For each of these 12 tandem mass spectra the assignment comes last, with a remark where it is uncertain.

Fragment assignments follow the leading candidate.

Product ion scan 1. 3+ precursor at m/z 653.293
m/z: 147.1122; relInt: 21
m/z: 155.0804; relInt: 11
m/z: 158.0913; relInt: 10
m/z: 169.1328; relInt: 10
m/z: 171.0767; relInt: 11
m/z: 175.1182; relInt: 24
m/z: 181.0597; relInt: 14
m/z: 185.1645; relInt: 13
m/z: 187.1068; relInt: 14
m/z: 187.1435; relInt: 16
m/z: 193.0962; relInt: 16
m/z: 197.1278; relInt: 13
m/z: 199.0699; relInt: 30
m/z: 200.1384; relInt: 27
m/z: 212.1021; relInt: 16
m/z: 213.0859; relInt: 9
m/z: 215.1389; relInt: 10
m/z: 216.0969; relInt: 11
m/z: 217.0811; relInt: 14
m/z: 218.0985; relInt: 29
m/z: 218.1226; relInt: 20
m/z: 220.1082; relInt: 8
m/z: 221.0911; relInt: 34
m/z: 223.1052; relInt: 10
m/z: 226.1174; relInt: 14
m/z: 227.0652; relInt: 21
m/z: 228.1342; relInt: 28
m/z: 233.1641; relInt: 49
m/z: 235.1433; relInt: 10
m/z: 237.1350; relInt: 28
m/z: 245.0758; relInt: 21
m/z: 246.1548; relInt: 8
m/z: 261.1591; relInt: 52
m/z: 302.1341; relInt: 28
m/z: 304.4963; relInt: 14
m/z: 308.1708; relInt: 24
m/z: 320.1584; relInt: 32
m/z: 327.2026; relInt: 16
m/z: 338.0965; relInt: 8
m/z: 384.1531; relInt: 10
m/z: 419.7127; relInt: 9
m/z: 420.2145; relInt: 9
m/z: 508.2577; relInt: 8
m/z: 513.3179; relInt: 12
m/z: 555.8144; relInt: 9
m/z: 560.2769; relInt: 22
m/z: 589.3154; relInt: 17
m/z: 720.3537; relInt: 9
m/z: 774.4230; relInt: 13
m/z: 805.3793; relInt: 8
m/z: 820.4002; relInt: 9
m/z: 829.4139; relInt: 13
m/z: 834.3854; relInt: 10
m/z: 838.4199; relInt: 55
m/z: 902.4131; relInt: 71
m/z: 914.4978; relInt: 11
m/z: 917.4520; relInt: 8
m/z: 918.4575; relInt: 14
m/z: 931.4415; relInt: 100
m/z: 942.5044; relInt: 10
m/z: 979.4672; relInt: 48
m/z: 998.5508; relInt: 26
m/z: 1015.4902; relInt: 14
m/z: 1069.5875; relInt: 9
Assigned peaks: 147.11 [y1 +K], 805.38 [y6], 902.41 [y7 +P], 1015.49 [y8 +L], 508.26 [y8++], 245.08 [b2 +ED], 838.42 [y7-CH4SO], 227.07 [b2-H2O], 217.08 [a2]
ID: EDESYGYVLPNHM[+15.9949]M[+15.9949]LK, fairly confident

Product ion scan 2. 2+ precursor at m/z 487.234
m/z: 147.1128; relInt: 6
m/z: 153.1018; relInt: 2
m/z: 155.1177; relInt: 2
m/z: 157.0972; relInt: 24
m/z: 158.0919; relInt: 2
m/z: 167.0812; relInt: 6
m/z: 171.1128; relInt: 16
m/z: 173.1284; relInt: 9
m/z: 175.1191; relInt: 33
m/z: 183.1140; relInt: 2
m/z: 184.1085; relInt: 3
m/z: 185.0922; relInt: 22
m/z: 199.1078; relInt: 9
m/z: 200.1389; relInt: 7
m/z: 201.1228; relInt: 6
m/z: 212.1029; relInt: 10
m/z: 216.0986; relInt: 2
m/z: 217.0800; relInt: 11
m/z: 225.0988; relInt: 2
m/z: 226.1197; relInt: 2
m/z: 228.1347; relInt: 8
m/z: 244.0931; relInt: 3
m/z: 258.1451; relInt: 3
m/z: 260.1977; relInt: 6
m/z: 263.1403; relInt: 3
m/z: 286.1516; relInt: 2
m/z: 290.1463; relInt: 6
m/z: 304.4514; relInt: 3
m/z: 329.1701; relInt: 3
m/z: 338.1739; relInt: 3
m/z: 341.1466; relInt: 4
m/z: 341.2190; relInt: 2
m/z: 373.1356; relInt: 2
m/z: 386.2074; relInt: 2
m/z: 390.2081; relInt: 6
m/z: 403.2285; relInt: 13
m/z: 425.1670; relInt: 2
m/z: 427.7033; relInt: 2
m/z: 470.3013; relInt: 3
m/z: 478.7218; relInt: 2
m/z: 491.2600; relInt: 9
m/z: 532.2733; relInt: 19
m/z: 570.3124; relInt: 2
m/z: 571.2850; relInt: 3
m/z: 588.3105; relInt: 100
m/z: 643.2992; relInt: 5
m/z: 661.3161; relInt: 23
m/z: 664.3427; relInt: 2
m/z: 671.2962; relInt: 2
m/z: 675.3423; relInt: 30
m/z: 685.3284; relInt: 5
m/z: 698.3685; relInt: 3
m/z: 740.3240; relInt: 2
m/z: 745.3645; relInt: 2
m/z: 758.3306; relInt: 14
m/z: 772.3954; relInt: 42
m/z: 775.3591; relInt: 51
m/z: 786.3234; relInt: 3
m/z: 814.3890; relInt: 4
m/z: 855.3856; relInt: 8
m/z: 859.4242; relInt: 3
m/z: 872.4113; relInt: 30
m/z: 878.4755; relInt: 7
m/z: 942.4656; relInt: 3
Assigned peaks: 175.12 [y1 +R], 290.15 [y2 +D], 403.23 [y3 +I], 532.27 [y4 +E], 661.32 [y5 +E], 775.36 [y6 +N], 872.41 [y7 +P], 199.11 [b2 +TP], 158.09 [y1-NH3], 386.21 [y3-NH3], 643.30 [y5-H2O], 758.33 [y6-NH3], 855.39 [y7-NH3], 427.70 [y7-H2O++], 425.17 [b4-NH3], 171.11 [a2], 478.72 [prec-NH3++], 341.15 [int. PNE], 373.14 [int. NEE]
ID: TPNEEIDR, confident

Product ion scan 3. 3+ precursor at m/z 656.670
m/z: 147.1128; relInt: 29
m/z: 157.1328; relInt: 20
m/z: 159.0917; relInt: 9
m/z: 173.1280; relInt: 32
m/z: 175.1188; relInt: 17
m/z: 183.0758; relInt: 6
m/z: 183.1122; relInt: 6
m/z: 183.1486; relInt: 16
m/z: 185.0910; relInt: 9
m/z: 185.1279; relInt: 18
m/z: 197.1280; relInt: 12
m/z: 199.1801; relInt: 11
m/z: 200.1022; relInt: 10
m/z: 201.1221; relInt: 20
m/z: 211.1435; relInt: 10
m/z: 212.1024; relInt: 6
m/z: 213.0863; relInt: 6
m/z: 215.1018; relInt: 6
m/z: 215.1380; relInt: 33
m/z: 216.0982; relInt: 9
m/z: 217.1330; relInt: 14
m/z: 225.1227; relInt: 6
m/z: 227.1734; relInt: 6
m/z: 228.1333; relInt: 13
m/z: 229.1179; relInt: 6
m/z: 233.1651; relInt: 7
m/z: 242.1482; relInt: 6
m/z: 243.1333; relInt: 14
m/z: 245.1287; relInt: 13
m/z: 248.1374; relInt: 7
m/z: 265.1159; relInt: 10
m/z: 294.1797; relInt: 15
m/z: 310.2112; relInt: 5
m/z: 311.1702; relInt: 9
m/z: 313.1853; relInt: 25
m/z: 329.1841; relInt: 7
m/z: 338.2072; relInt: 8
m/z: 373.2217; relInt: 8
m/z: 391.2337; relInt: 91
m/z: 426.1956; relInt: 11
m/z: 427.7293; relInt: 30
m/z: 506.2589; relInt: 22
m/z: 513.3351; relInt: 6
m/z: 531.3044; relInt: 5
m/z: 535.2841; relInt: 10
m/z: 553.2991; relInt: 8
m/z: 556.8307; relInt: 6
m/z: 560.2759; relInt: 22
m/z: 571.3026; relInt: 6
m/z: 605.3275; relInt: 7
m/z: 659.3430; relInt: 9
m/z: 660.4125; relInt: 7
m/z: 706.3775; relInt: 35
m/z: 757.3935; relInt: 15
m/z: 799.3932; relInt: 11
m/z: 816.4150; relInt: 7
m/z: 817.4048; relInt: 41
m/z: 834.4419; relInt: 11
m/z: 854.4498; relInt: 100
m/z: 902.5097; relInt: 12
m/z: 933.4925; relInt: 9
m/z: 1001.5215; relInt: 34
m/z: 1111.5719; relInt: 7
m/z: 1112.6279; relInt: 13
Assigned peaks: 147.11 [y1 +K], 294.18 [y2 +F], 391.23 [y3 +P], 506.26 [y4 +D], 605.33 [y5 +V], 706.38 [y6 +T], 834.44 [y7 +Q], 933.49 [y8 +V], 243.13 [b2 +EI], 571.30 [b5 +INT], 373.22 [y3-H2O], 816.42 [y7-H2O], 225.12 [b2-H2O], 338.21 [b3-H2O], 553.30 [b5-H2O], 817.40 [b7-H2O], 215.14 [a2], 173.13 [int. TV-CO], 183.11 [int. TV-H2O], 185.09 [int. DP-CO], 199.18 [int. II-CO], 201.12 [int. TV], 213.09 [int. DP], 215.10 [int. VD], 216.10 [int. NT], 217.13 [int. PF-CO], 227.17 [int. II], 228.13 [int. IN], 245.13 [int. PF], 265.12 [int. TY]
ID: EIINTYTEAVQTVDPFK, confident

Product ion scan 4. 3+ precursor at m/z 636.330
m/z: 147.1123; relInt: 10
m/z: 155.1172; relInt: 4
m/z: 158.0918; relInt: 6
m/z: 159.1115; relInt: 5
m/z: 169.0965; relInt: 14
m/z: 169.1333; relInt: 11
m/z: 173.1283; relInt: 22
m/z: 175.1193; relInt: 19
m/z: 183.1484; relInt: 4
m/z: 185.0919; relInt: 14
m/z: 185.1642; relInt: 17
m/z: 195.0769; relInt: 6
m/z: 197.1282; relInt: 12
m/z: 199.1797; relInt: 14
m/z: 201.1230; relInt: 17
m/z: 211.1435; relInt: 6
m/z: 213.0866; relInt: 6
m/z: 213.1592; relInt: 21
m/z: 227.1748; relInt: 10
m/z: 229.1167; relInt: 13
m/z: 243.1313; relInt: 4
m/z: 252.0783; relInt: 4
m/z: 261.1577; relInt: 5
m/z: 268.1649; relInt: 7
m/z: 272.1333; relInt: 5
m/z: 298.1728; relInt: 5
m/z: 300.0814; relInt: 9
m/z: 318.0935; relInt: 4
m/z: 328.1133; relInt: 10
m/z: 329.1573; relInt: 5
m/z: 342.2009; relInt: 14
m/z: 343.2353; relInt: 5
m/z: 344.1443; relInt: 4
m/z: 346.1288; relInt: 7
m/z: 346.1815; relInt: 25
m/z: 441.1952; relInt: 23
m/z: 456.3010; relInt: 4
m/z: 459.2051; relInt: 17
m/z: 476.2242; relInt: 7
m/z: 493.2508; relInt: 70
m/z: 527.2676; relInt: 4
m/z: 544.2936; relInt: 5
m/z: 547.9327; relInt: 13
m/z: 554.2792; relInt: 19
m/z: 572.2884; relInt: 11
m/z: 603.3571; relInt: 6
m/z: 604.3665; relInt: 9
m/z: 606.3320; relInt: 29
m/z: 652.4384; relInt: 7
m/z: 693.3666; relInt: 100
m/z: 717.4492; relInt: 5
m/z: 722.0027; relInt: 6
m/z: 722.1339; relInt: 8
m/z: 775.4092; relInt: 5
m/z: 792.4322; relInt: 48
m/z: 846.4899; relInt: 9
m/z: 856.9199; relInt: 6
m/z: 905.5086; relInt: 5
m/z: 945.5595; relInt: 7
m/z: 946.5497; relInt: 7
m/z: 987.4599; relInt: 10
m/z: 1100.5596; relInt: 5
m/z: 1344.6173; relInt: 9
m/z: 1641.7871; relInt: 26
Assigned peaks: 175.12 [y1 +R], 346.18 [y3 +GN], 493.25 [y4 +F], 606.33 [y5 +I], 693.37 [y6 +S], 792.43 [y7 +V], 905.51 [y8 +L], 346.13 [b3 +ETD], 459.21 [b4 +L], 572.29 [b5 +L], 158.09 [y1-NH3], 272.13 [y2-NH3], 329.16 [y3-NH3], 476.22 [y4-NH3], 775.41 [y7-NH3], 213.09 [b2-H2O], 328.11 [b3-H2O], 441.20 [b4-H2O], 554.28 [b5-H2O], 544.29 [a5], 173.13 [int. SL-CO], 185.16 [int. LV-CO], 199.18 [int. LL-CO], 201.12 [int. SL], 213.16 [int. LV], 227.17 [int. LL], 229.12 [int. DL], 261.16 [int. IF], 300.08 [int. DDS-H2O], 318.09 [int. DDS], 342.20 [int. DLL], 344.14 [int. LDD]
ID: ETDLLLDDSLVSIFGNR, confident

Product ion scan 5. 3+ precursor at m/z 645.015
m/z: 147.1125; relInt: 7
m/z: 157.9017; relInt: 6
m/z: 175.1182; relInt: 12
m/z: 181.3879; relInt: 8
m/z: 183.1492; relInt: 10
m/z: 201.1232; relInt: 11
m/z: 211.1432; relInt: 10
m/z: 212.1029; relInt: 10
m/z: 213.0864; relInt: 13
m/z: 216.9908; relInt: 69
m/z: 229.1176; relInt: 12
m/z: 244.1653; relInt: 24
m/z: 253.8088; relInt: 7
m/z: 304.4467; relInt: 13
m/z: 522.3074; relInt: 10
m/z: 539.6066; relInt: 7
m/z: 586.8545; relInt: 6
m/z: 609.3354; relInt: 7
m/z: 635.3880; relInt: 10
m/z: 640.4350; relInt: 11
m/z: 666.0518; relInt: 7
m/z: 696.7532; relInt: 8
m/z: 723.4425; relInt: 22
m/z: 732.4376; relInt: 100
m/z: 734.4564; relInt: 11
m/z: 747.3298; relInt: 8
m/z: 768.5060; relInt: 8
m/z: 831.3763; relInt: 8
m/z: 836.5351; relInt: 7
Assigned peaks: 175.12 [y1 +R], 522.31 [y4 +LSF], 635.39 [y5 +L], 732.44 [y6 +P], 831.38 [b7]
ID: DEKEESILGSIPLLSFR, fairly confident

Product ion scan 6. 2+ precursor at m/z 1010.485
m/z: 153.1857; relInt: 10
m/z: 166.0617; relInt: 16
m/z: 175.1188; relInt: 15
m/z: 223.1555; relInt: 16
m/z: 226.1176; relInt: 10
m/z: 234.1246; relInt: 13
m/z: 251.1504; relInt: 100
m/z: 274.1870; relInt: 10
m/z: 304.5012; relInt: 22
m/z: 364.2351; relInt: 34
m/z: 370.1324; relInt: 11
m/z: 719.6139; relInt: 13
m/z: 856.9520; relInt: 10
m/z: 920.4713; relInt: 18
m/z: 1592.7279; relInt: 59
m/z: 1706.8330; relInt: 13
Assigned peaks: 175.12 [y1 +R], 274.19 [y2 +V], 920.47 [y8], 251.15 [b2 +LH], 364.24 [b3 +L], 223.16 [a2]
ID: LHLSTAGM[+15.9949]TGDELSTSEVR, fairly confident

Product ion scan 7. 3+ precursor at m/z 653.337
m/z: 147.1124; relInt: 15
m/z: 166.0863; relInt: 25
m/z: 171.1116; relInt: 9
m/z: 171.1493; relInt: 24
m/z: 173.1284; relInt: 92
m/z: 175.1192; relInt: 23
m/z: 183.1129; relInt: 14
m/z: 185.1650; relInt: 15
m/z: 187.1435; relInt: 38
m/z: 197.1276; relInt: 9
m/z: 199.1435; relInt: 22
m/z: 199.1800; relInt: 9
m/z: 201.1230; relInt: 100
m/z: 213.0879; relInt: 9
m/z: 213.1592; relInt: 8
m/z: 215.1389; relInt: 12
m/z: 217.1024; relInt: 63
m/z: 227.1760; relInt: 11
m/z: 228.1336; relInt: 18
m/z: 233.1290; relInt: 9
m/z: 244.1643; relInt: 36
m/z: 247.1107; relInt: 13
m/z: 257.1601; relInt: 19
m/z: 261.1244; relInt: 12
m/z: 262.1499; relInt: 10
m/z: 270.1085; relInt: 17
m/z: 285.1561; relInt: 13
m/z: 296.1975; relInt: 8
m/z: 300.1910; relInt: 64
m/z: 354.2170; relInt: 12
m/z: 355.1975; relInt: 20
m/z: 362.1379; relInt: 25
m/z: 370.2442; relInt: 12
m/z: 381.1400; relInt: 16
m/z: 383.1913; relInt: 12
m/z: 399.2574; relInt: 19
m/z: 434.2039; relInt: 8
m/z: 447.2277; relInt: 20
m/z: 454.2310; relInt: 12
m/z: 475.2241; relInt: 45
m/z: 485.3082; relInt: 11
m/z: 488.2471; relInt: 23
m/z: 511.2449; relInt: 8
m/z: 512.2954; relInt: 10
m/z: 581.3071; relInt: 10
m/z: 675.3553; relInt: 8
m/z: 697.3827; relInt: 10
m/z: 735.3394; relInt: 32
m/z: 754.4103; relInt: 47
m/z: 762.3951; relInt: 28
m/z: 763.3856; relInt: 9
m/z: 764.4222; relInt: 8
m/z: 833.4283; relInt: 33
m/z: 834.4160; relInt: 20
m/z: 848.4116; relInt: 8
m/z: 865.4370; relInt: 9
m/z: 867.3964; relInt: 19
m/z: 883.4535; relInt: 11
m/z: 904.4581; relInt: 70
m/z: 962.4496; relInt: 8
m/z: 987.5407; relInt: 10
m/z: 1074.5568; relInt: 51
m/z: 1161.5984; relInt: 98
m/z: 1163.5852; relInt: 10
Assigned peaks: 147.11 [y1 +K], 244.16 [y2 +P], 485.31 [y4 +LQ], 697.38 [y6 +PD], 754.41 [y7 +G], 883.45 [y8 +E], 247.11 [b2 +VM[+15.9949]], 362.14 [b3 +D], 475.22 [b4 +I], 735.34 [b6 +PY], 848.41 [b7 +L], 962.45 [b8 +N], 355.20 [y3-NH3], 865.44 [y8-H2O], 183.11 [b2-CH4SO], 447.23 [a4]
ID: VM[+15.9949]DIPYLNLEGPDLQPK, confident

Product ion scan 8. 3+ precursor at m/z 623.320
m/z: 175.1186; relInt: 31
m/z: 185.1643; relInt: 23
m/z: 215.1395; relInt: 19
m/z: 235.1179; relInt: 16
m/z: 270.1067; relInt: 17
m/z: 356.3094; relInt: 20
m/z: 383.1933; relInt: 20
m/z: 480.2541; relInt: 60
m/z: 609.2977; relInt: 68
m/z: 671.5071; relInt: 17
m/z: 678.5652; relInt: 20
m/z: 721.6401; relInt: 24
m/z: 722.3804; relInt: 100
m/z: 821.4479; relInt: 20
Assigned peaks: 175.12 [y1 +R], 480.25 [y4 +GTF], 609.30 [y5 +E], 722.38 [y6 +L], 821.45 [y7 +V], 270.11 [b3 +GPD], 383.19 [b4 +L], 215.14 [int. LT]
ID: GPDLTTYGELVLEGTFR, fairly confident

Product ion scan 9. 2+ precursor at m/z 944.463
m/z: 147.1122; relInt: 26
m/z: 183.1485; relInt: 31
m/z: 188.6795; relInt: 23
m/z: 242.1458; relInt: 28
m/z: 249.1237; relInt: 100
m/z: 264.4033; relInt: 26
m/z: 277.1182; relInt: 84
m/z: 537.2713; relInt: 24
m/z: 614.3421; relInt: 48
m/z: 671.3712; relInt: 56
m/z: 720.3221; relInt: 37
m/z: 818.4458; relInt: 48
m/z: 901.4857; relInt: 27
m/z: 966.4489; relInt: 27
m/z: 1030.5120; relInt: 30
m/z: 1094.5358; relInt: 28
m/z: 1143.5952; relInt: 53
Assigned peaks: 147.11 [y1 +K], 614.34 [y6], 671.37 [y7 +G], 818.45 [y8 +F], 1094.54 [y10 +EM[+15.9949]], 277.12 [b2 +EF], 249.12 [a2]
ID: EFIGSFLEM[+15.9949]FGPEGALK, fairly confident

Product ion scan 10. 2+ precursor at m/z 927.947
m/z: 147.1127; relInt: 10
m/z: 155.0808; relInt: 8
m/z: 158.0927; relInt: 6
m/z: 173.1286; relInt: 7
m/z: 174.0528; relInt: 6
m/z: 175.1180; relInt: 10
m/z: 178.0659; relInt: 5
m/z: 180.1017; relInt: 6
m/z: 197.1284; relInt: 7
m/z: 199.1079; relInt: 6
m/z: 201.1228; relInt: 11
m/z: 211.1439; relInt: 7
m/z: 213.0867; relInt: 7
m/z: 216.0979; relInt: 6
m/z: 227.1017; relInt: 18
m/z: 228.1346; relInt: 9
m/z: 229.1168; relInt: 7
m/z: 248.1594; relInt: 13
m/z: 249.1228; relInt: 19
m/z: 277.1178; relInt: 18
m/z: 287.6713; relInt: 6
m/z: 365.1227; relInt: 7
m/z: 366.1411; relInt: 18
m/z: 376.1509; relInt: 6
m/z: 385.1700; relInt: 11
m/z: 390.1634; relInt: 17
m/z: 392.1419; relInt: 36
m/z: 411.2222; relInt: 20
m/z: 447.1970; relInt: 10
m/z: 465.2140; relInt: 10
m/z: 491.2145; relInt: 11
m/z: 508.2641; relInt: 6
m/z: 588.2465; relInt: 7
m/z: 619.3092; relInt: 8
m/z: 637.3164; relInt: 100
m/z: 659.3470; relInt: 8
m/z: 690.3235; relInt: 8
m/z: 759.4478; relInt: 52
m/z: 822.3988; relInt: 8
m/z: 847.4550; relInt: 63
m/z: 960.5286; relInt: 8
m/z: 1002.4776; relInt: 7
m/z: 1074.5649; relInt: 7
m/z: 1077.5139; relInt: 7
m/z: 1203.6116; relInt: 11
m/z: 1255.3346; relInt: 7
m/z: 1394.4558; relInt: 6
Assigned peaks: 147.11 [y1 +K], 248.16 [y2 +T], 411.22 [y3 +Y], 637.32 [y5 +PE], 847.46 [y7 +PL], 960.53 [y8 +L], 1074.56 [y9 +N], 1203.61 [y10 +E], 277.12 [b2 +FE], 392.14 [b3 +D], 619.31 [y5-H2O], 249.12 [a2], 199.11 [int. PE-CO], 201.12 [int. DL-CO], 211.14 [int. LP], 227.10 [int. PE], 228.13 [int. NL], 229.12 [int. DL], 376.15 [int. DLM[+15.9949]], 390.16 [int. PEY], 491.21 [int. PEYT]
ID: FEDLM[+15.9949]ENLPLPEYTK, confident

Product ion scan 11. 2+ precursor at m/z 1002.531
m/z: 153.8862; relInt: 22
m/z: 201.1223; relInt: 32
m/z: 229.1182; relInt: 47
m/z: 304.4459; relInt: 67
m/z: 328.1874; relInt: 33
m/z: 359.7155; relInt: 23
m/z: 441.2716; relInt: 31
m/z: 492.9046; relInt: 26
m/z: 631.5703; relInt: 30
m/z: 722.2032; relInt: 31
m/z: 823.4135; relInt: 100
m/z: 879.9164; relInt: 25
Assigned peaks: 823.41 [y8], 328.19 [b3 +VVE], 441.27 [b4 +L]
ID: VVELPKTDEGLGFNIMGGK, tentative

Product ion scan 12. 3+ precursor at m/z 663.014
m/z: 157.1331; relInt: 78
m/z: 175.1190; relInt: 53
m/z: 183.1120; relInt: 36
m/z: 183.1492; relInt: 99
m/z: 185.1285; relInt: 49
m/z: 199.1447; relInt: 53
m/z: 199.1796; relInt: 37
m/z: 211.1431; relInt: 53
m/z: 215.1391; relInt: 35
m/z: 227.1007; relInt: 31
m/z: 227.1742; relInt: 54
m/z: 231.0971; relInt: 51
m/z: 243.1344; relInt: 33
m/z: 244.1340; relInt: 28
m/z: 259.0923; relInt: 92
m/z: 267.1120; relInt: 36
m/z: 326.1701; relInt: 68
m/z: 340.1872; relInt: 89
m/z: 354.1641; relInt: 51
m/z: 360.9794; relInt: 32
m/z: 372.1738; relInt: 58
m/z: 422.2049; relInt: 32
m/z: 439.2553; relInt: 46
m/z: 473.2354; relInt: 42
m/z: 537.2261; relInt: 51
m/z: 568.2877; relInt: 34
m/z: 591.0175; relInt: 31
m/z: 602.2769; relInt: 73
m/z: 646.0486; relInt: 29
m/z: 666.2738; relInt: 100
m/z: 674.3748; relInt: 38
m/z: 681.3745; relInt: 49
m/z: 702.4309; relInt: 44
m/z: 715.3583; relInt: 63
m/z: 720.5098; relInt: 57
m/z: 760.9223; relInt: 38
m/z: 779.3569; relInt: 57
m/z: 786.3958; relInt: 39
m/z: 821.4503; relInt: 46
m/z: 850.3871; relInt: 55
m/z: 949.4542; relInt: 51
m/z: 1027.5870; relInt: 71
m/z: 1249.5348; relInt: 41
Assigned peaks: 422.20 [y3 +M[+15.9949]QK], 537.23 [y4 +D], 666.27 [y5 +E], 779.36 [y6 +I], 850.39 [y7 +A], 949.45 [y8 +V], 259.09 [b2 +EE], 372.17 [b3 +I], 473.24 [y4-CH4SO], 602.28 [y5-CH4SO], 715.36 [y6-CH4SO], 786.40 [y7-CH4SO], 354.16 [b3-H2O], 681.37 [b6-H2O], 231.10 [a2], 340.19 [int. PIE], 439.26 [int. PIEV]
ID: EEIILTPIEVAIEDM[+15.9949]QK, confident

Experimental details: Material from Homo sapiens was analysed. The study tests a T2A self-cleaving peptide and a non-cleavable mutant as matched controls for TurboID proximity labeling, so that the protein of interest is present in both experimental and control setups. It is applied to find interactors of the glucocorticoid receptor and the SARS-CoV-2 nucleocapsid and NSP7 proteins in doxycycline-inducible human cells. Protease used: trypsin. What were the spectra measured on? Q Exactive HF. The software merged each recognised isotope cluster into one peak at charge 1.